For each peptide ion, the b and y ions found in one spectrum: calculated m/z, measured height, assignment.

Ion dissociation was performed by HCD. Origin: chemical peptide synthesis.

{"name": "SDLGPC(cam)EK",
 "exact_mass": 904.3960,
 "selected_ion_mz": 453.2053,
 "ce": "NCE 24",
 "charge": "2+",
 "productMz": [818.371, 703.344, 630.255, 590.260, 533.239, 436.186, 409.689, 373.172, 352.176, 316.150, 295.634, 276.155, 267.123, 203.066, 147.113],
 "intensity": [0.05, 0.52, 0.01, 1.00, 0.41, 0.02, 0.01, 0.05, 0.27, 0.08, 0.01, 0.02, 0.04, 0.29, 0.03],
 "ion": ["y7", "y6", "b6", "y5", "y4", "y3", "y7^2", "b4", "y6^2", "b3", "y5^2", "y2", "y4^2", "b2", "y1"]}

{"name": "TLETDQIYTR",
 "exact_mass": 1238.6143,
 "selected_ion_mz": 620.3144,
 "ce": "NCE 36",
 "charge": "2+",
 "productMz": [1138.574, 1025.490, 896.447, 795.400, 680.373, 552.314, 439.230, 344.182, 276.167, 215.139, 175.119],
 "intensity": [0.03, 1.00, 0.63, 0.24, 0.49, 0.17, 0.27, 0.05, 0.12, 0.46, 0.14],
 "ion": ["y9", "y8", "y7", "y6", "y5", "y4", "y3", "b3", "y2", "b2", "y1"]}

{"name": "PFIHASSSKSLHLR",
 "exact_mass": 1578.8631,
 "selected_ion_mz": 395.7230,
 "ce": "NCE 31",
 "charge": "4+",
 "productMz": [1085.606, 1014.569, 927.537, 840.505, 668.378, 625.378, 611.836, 566.309, 543.307, 538.346, 507.788, 495.271, 494.944, 478.253, 469.258, 464.272, 445.921, 425.262, 420.756, 408.227, 377.240, 362.540, 358.213, 348.182, 338.861, 327.174, 319.171, 313.193, 288.203, 283.658, 269.677, 248.139, 245.128, 213.135, 175.119],
 "intensity": [0.07, 0.12, 0.08, 0.12, 0.02, 1.00, 0.39, 0.02, 0.52, 0.38, 0.39, 0.35, 0.12, 0.04, 0.06, 0.23, 0.09, 0.73, 0.14, 0.73, 0.08, 0.02, 0.12, 0.02, 0.03, 0.06, 0.07, 0.14, 0.37, 0.08, 0.07, 0.51, 0.33, 0.31, 0.46],
 "ion": ["y10", "y9", "y8", "y7", "y12^2", "y5", "y11^2", "b5", "y10^2", "y4", "y9^2", "b4", "y13^3", "b9^2", "b13^3", "y8^2", "y12^3", "y3", "y7^2", "y11^3", "y6^2", "y10^3", "b3", "b10^3", "y9^3", "b6^2", "b9^3", "y5^2", "y2", "b5^2", "y4^2", "b4^2", "b2", "y3^2", "y1"]}

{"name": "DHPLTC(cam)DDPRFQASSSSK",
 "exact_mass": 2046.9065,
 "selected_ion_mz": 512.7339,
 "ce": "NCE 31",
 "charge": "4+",
 "productMz": [954.362, 841.405, 742.825, 741.825, 724.308, 677.796, 662.810, 566.278, 564.278, 547.783, 495.241, 463.230, 408.209, 365.524, 350.146, 321.177, 282.642, 253.093, 234.145, 147.113],
 "intensity": [0.03, 0.02, 0.10, 0.02, 0.02, 0.02, 0.09, 0.06, 0.09, 1.00, 0.14, 0.16, 0.11, 0.02, 0.03, 0.04, 0.02, 0.20, 0.03, 0.11],
 "ion": ["b8", "y8", "y13^2", "b12^2", "b6", "b11^2", "y12^2", "y6", "b5", "y10^2", "y5", "b4", "y4", "y10^3", "b3", "y3", "b5^2", "b2", "y2", "y1"]}